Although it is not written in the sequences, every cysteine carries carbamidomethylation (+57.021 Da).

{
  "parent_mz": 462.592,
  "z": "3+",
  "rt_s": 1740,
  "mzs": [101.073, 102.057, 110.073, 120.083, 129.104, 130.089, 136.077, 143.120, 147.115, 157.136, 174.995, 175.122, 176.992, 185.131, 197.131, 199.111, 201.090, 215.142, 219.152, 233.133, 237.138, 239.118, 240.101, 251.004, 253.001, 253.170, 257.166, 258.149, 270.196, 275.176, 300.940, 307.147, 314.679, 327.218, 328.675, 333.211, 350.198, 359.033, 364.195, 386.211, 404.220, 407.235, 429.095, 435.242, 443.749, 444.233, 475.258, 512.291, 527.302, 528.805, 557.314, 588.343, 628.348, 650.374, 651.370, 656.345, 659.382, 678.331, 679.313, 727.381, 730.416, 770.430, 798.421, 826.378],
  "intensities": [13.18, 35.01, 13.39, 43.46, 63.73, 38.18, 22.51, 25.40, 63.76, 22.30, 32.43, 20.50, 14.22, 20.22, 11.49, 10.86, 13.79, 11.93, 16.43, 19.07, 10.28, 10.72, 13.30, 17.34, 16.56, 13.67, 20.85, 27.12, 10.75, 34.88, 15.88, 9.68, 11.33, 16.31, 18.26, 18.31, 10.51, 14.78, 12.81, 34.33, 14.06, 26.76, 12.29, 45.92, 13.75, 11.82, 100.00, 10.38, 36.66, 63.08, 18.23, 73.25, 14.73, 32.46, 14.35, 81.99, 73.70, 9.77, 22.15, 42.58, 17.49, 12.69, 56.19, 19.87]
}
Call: LREQEAALAEQK (0.99)
PTMs: none
Molecular formula: C58H100N18O21
Calculated mass: 1384.7310 Da
Bonds covered: 9 of 11
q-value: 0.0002
Protein's organism: Brochothrix thermosphacta
Neutral mass: 1384.754 Da
Peak annotations: 147.115 is y1 | 275.176 is y2 | 404.220 is y3 | 475.258 is y4 | 588.343 is y5 | 659.382 is y6 | 730.416 is y7 | 270.196 is b2 | 527.302 is b4 | 656.345 is b5 | 328.675 is b5^2 | 727.381 is b6 | 364.195 is b6^2 | 798.421 is b7 | 129.104 is y1-18 | 130.089 is y1-17 | 257.166 is y2-18 | 258.149 is y2-17 | 386.211 is y3-18 | 253.170 is b2-17 | 628.348 is a5 | 770.430 is a7 | 157.136 is int(AL-28) | 185.131 is int(AL) | 201.090 is int(EA) | 101.073 is Imm-Q | 102.057 is Imm-E

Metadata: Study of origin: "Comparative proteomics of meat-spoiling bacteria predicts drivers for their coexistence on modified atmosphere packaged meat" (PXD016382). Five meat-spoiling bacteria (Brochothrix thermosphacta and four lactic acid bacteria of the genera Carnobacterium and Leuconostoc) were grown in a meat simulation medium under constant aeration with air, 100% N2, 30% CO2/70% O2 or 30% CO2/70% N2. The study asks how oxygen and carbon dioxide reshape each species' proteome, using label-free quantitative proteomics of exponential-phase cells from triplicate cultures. Recorded for this sample: material: bacterial cells; medium: meat simulation medium; time: exponential growth phase. The enzyme used for digestion was trypsin. Acquisition: HCD on Q Exactive HF-X.